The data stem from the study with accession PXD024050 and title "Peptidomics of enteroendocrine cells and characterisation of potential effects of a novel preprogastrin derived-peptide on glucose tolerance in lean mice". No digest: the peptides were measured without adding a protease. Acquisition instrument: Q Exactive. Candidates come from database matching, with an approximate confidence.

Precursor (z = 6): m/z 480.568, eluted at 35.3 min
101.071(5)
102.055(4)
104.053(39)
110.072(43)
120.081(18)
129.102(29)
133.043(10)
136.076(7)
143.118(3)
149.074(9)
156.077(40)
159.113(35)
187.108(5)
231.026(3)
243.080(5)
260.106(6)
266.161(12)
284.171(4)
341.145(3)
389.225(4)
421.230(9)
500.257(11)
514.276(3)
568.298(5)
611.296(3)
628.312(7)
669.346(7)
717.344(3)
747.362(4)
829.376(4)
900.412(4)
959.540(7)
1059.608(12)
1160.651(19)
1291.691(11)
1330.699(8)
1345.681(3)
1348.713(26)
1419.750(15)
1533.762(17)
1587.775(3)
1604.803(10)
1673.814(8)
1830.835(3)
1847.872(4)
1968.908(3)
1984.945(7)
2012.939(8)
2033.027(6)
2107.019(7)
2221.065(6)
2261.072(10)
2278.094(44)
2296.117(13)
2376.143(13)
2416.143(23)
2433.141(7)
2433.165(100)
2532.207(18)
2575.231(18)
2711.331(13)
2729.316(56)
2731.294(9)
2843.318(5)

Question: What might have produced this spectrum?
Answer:
1) MQSVGNMRKC[+57.0215]STSRLLEAC[+57.0215]TFHKH (0.99)

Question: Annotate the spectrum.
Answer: y20 at 2433.165; y23-H2O at 2729.316; imm H at 110.072; y1 at 156.077; imm M at 104.053; int. SV-CO at 159.113; y20-NH3 at 2416.143; imm F at 120.081; y19 at 2376.143; y2-H2O at 266.161; y12+++ at 500.257; imm C(cam) at 133.043; y3 at 421.230; y5 at 669.346; y10++ at 628.312; b2 at 260.106; int. SV at 187.108; imm Q at 101.071; y4 at 568.298; b2-NH3 at 243.080; y7 at 900.412; y2 at 284.171; y6 at 829.376; imm E at 102.055; int. TFHK at 514.276